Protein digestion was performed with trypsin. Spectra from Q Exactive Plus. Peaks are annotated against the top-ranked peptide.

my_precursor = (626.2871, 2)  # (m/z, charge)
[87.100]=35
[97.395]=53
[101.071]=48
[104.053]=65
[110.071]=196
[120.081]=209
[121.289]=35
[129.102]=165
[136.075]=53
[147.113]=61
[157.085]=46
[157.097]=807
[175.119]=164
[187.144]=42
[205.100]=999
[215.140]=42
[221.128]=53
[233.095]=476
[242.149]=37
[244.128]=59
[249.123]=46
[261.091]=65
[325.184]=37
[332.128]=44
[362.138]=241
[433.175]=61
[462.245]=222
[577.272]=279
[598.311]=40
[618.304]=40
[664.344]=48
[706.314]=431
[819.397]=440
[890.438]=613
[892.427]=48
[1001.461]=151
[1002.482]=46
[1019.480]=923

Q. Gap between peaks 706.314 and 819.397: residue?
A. The spacing of 113.083 matches leucine or isoleucine (L/I), whose residue mass is 113.084.

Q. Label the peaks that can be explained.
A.
y1 +R: 175.119
y3 +TW: 462.245
y4 +D: 577.272
y5 +E: 706.314
y6 +L: 819.397
y7 +A: 890.438
y8 +E: 1019.480
b2 +TM: 233.095
b3 +E: 362.138
b4 +A: 433.175
y8-H2O: 1001.461
a2: 205.100
internal-ME: 261.091
internal-MEA: 332.128
immonium M: 104.053

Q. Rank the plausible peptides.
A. TMEALEDTWR [confident, 99%]

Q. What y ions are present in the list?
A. y1, y3, y4, y5, y6, y7 and y8.

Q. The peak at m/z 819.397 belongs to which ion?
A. You are looking at y6 at m/z 819.397, which corresponds to the last 6 residues (LEDTWR), charge 1+.